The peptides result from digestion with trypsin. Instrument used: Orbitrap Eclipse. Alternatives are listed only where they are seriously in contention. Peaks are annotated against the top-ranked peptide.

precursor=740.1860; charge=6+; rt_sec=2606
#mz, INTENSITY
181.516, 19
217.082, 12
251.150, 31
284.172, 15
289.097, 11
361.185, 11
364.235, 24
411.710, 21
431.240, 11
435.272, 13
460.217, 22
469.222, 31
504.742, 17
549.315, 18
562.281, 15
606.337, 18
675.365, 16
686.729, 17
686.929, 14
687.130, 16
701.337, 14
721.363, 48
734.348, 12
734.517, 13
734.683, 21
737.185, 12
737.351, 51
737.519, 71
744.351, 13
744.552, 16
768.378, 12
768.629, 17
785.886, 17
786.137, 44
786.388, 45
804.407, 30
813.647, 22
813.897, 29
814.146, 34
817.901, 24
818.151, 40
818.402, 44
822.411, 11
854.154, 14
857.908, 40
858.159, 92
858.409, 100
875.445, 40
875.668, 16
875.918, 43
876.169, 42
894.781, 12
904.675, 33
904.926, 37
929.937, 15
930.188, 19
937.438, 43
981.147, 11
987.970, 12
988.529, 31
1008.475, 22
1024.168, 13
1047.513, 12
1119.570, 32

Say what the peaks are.
284.172: y2 +HK; 431.240: y3 +F; 562.281: y4 +M; 675.365: y5 +L; 804.407: y6 +E; 875.445: y7 +A; 988.529: y8 +L; 1119.570: y9 +M; 987.970: y17(2+); 894.781: y23(3+); 981.147: y25(3+) +C[Carbamidomethyl]V; 1047.513: y27(3+) +AQ; 251.150: b2 +LH; 364.235: b3 +L; 435.272: b4 +A; 549.315: b5 +N; 606.337: b6 +G; 721.363: b7 +D; 361.185: b7(2+); 822.411: b8 +T; 411.710: b8(2+); 937.438: b9 +D; 469.222: b9(2+); 1008.475: b10 +A; 504.742: b10(2+); 460.217: b9-H2O(2+); 737.185: prec-H2O(6+); 217.082: internal DT; 289.097: internal C[Carbamidomethyl]Q; 737.351: prec-H2O(6+)+i; 737.519: prec-H2O(6+)+2i

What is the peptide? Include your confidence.
LHLANGDTDAC[Carbamidomethyl]QAQC[Carbamidomethyl]VTLLKHDPDNEEASIMLAELMFHK
Est. probability: 99%

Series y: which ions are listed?
y2, y3, y4, y5, y6, y7, y8, y9, y17, y23, y25 and y27.

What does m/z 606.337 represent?
The peak at m/z 606.337 is the ion b6, which here means the first 6 residues (LHLANG), charge 1+.

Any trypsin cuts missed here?
1 missed: after K20.

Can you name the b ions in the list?
b2, b3, b4, b5, b6, b7, b8, b9 and b10.